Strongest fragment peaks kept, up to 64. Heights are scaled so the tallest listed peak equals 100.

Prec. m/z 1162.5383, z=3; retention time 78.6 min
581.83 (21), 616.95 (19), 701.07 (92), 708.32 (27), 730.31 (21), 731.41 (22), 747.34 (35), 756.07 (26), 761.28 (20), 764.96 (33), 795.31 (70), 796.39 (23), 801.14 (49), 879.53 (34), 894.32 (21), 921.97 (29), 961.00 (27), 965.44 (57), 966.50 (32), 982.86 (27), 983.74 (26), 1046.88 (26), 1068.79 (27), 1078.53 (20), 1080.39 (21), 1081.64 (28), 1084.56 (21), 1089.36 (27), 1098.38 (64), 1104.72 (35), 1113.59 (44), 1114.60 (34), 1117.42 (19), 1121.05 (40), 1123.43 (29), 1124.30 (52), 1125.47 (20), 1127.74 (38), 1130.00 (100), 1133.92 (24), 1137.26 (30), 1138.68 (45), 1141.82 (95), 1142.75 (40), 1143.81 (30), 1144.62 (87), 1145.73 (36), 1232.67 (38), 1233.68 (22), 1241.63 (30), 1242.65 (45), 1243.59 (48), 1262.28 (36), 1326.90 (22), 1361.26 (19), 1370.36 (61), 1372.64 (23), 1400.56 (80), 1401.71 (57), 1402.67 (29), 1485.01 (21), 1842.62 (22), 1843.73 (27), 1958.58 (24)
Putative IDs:
#1 AGNLYDISEDNS[+79.9663]LQELDQPAAPVAVSSNASTTK 0.80
#2 AGNLYDIS[+79.9663]EDNSLQELDQPAAPVAVSSNASTTK 0.05
Species: Mus musculus
Measured neutral mass: 3484.593 Da
Peaks accounted for, assuming the first: 708.32 y7; 795.31 y8; 894.32 y9; 965.44 y10; 1232.67 y13; 616.95 y13²⁺; 1400.56 y15; 701.07 y15²⁺; 764.96 y16²⁺; 1262.28 y24²⁺; 1326.90 y25²⁺; 1370.36 y26²⁺; 747.34 b7; 1842.62 b16; 921.97 b16²⁺; 1127.74 b20²⁺; 756.07 y16-H2O²⁺; 1361.26 y26-H2O²⁺; 730.31 b7-NH3; 1078.53 b10 or b20-H3PO4²⁺; 1130.00 parent-H3PO4³⁺; 796.39 y8 M+1; 966.50 y10 M+1; 1233.68 y13 M+1; 1401.71 y15 M+1; 1843.73 b16 M+1

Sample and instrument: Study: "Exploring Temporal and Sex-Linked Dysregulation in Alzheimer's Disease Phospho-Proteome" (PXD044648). The sample is from Mus musculus. Experimental condition: material: hippocampus; time: 9 months of age; extract: TiO2-enriched phosphopeptides. The protease here was trypsin. Note that the data were acquired on LTQ Orbitrap Elite with CID fragmentation. Low-resolution MS/MS; allow 0.5 m/z on fragment masses.